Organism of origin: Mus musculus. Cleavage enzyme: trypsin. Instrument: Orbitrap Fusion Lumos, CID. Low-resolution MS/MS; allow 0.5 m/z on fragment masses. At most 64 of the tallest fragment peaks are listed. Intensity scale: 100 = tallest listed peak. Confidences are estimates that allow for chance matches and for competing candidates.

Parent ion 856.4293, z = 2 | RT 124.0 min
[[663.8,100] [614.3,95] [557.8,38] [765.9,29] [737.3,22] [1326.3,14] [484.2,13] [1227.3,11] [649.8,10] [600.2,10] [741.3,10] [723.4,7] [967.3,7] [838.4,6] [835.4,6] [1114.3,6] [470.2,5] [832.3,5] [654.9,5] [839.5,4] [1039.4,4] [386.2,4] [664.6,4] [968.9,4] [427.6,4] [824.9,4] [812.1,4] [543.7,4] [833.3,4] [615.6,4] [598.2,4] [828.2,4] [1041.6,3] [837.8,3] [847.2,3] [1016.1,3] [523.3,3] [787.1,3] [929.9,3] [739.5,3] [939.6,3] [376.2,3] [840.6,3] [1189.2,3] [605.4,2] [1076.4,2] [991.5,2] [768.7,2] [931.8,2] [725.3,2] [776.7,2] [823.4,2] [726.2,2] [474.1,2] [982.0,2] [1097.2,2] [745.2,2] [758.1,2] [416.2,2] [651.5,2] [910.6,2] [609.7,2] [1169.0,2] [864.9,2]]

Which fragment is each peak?
416.2 is b2, 484.2 is b7 2+, 557.8 is b8 2+, 598.2 is y5, 614.3 is b9 2+, 663.8 is b10 2+, 725.3 is b5, 737.3 is b11 2+, 745.2 is y6, 765.9 is b12 2+, 967.3 is b7, 1114.3 is b8, 1227.3 is b9, 1326.3 is b10

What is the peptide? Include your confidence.
[+229.1629]-ADHGDEIFLVFGY
Confidence: firm

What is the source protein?
Pyrethroid hydrolase Ces2e (Ces2e, Q8BK48), residues 455 to 467.

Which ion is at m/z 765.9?
m/z 765.9, ion b12 2+, the first 12 residues (ADHGDEIFLVFG), charge 2+.

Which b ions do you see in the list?
b2, b5, b7, b8, b9, b10, b11 and b12.

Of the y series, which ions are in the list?
y5 and y6.